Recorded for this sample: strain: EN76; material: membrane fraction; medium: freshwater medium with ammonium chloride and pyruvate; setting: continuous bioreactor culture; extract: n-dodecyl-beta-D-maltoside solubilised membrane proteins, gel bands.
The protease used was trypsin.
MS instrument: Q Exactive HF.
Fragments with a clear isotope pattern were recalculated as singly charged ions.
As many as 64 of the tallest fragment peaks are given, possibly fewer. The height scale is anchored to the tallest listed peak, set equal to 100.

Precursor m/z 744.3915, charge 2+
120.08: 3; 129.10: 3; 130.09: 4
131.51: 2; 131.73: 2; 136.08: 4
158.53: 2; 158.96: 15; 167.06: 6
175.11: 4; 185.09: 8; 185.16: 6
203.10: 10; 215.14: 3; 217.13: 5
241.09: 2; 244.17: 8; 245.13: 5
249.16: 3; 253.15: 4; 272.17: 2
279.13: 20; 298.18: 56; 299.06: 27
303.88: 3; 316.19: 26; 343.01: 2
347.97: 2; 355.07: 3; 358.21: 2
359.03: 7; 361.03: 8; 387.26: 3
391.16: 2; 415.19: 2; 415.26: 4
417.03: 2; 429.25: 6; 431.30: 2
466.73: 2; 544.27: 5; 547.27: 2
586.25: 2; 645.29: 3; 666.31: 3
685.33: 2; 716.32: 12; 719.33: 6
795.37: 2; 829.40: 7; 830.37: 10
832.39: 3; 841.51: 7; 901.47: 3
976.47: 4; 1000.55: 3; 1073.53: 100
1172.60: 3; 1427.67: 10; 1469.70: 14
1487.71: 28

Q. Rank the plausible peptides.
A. TTIVPFLGDDGQPK
Chance of being right: 99%

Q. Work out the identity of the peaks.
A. 120.08 imm. F, 129.10 y1-H2O, 130.09 y1-NH3, 175.11 a2, 185.09 b2-H2O, 203.10 b2, 215.14 internal TI, 217.13 internal PF-CO, 244.17 y2, 245.13 internal PF, 298.18 b3-H2O, 316.19 b3, 358.21 internal PFL, 387.26 a4, 415.26 b4, 429.25 y4, 544.27 y5, 645.29 internal PFLGDD, 716.32 y7, 829.40 y8, 976.47 y9, 1073.53 y10, 1172.60 y11

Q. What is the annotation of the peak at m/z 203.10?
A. The peak at m/z 203.10 belongs to b2, i.e. the first 2 residues (TT), charge 1+.

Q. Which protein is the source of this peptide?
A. histidine kinase (NVIE_026350, A0A060HK76), residues 479 to 492.

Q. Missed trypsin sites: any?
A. No missed cleavages.

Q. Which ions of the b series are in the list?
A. b2, b3 and b4.